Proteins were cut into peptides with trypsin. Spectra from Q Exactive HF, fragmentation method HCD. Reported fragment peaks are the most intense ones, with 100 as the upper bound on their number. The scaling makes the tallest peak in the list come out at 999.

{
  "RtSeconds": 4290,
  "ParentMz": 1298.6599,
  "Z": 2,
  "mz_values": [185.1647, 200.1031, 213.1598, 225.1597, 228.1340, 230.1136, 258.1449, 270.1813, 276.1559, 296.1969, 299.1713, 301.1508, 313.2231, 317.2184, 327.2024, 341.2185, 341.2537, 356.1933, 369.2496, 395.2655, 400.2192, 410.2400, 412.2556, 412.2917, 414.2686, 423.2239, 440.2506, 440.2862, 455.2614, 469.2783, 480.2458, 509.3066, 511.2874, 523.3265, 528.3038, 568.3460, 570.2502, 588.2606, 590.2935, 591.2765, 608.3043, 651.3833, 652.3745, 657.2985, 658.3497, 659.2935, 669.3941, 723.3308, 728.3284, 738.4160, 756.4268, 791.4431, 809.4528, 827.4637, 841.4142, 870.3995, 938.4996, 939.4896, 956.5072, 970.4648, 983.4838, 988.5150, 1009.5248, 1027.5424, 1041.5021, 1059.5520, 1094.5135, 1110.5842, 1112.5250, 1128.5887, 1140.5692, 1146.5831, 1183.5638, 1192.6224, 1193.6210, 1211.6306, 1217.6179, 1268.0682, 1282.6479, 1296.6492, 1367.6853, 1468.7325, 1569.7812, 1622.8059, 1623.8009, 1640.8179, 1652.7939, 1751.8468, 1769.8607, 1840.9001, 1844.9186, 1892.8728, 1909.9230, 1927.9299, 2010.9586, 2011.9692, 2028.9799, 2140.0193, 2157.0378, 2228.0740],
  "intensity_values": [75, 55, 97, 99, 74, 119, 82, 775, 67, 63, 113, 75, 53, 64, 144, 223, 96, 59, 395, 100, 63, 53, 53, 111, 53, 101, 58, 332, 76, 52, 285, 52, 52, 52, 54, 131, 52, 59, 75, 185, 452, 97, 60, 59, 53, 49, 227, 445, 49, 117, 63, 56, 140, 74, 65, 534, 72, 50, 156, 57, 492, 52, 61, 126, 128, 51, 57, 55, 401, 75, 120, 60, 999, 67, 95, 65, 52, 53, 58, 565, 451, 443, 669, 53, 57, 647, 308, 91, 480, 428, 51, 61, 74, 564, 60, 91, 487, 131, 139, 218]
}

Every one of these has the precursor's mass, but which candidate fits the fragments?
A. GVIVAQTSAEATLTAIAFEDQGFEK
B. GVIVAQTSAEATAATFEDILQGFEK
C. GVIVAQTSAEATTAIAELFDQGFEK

Candidate C, GVIVAQTSAEATTAIAELFDQGFEK. Matched b and y fragment ions: 25 for A, 23 for B and 30 for C.

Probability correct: 0.99
Identified fragments:
185.1647,internal VI-CO
200.1031,internal AQ
213.1598,internal VI
230.1136,internal QT
258.1449,y2-H2O
270.1813,b3
276.1559,y2
299.1713,internal VAQ
301.1508,internal AQT
341.2537,a4
369.2496,b4
400.2192,internal VAQT
412.2556,internal IVAQ
412.2917,a5
423.2239,y3
440.2862,b5
480.2458,y4
568.3460,b6
590.2935,y5-H2O
591.2765,y5-NH3
608.3043,y5
651.3833,b7-H2O
669.3941,b7
723.3308,y6
738.4160,b8-H2O
756.4268,b8
809.4528,b9-H2O
827.4637,b9
870.3995,y7
938.4996,b10-H2O
956.5072,b10
983.4838,y8
1009.5248,b11-H2O
1027.5424,b11
1094.5135,y9-H2O
1110.5842,b12-H2O
1112.5250,y9
1128.5887,b12
1183.5638,y10
1211.6306,b13-H2O
1296.6492,y11
1367.6853,y12
1468.7325,y13
1569.7812,y14
1622.8059,y15-H2O
1623.8009,y15-NH3
1640.8179,y15
1751.8468,y16-H2O
1769.8607,y16
1840.9001,y17
1909.9230,y18-H2O
1927.9299,y18
2010.9586,y19-H2O
2011.9692,y19-H2O M+1
2028.9799,y19
2140.0193,y20-NH3
2157.0378,y20
2228.0740,y21